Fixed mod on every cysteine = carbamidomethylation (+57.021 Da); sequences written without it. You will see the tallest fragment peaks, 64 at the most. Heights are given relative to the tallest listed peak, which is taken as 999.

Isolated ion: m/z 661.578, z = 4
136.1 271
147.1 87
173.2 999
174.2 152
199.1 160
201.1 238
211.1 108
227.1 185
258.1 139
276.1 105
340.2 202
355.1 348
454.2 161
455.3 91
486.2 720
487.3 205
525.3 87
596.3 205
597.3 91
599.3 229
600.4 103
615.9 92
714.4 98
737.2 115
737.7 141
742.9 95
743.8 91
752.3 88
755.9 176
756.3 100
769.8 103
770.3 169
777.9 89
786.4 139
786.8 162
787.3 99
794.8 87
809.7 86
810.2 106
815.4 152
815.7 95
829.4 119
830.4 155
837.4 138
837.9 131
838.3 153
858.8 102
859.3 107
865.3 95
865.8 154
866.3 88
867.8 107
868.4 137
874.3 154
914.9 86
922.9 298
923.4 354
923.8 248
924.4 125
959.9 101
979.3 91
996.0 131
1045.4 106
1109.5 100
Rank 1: SLPEQVAAIYSGINGYLDDIPLEK plus a calcium ion in place of two protons (+37.947 Da), site not determined
Chance of being right: 0.90
Precursor neutral mass: 2642.283 Da
Interpreted peaks: 136.1 (Y immonium) | 147.1 (y1) | 173.2 (a2) | 201.1 (b2) | 258.1 (y2-18) | 276.1 (y2) | 486.2 (y4) | 487.3 (y4 isotope) | 599.3 (y5) | 600.4 (y5 isotope) | 714.4 (y6 or y12(2+)) | 742.9 (y13(2+)) | 786.4 (y14(2+)) | 868.4 (y15(2+)) | 959.9 (y17(2+)) | 1109.5 (y20(2+))

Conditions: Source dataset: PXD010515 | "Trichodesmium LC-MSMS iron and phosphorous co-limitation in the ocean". Material from Trichodesmium erythraeum IMS101 was analysed. Experimental condition: strain: IMS101. Digestion was done with trypsin. Spectrometer: Orbitrap Fusion. Low-resolution MS/MS; allow 0.5 m/z on fragment masses.